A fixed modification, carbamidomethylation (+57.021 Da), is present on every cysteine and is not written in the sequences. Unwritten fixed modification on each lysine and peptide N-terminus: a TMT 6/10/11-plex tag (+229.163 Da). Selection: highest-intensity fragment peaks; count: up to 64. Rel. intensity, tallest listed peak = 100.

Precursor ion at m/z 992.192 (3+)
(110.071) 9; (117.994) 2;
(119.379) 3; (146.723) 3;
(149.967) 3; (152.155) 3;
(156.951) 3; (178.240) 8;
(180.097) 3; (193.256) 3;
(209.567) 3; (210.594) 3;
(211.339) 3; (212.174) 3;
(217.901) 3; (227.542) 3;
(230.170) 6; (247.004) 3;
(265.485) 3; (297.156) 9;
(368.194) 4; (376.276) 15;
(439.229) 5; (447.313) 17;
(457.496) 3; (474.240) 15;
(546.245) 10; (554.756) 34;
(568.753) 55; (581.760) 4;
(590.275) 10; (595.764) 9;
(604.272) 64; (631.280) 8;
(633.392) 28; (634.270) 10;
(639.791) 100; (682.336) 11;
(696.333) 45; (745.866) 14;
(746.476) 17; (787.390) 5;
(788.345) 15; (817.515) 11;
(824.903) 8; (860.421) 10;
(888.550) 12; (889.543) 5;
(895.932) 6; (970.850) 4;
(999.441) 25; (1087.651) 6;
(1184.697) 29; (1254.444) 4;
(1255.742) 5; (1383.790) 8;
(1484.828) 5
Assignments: [(110.07, "Imm-H"), (230.17, "whole tag"), (297.16, "internal PAQ"), (368.19, "internal APAQ"), (376.28, "y1"), (439.23, "internal PAQAA"), (447.31, "y2"), (474.24, "b2"), (568.75, "b8^2"), (595.76, "b9-17^2"), (604.27, "b9^2"), (631.28, "b10-17^2"), (633.39, "y3"), (634.27, "b3"), (639.79, "b10^2"), (696.33, "b11^2"), (745.87, "b12^2"), (746.48, "y4"), (787.39, "b13-18^2"), (788.35, "b5"), (817.52, "y5"), (824.90, "b14^2"), (860.42, "b15^2"), (888.55, "y6"), (895.93, "b16^2"), (999.44, "b7"), (1087.65, "y8"), (1184.70, "y9"), (1255.74, "y10"), (1383.79, "y12")]
Rank 1: EDCPGPNHAALVTGAAPAQAALWAK
Confidence in the match: secure
PTMs: only the fixed ones | Chemical formula: C126[13C]8H210N34[15N]2O38S | Intensity explained: 80% | Backbone bonds with an ion: 20 of 24 | Precursor neutral mass: 2973.554 Da | Order not fixed by the main ion series: E1-D2, P4-G5, P6-N7, A18-Q19

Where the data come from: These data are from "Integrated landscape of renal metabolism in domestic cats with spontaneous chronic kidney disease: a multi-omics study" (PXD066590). The sample originates from Felis catus. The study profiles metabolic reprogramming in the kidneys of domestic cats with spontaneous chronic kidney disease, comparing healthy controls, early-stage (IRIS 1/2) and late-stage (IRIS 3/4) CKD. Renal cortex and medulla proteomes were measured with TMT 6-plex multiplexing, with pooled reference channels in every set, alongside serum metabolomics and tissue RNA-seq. Sample conditions: material: kidney medulla. Protease used: trypsin. Source instrument: Orbitrap Fusion Lumos.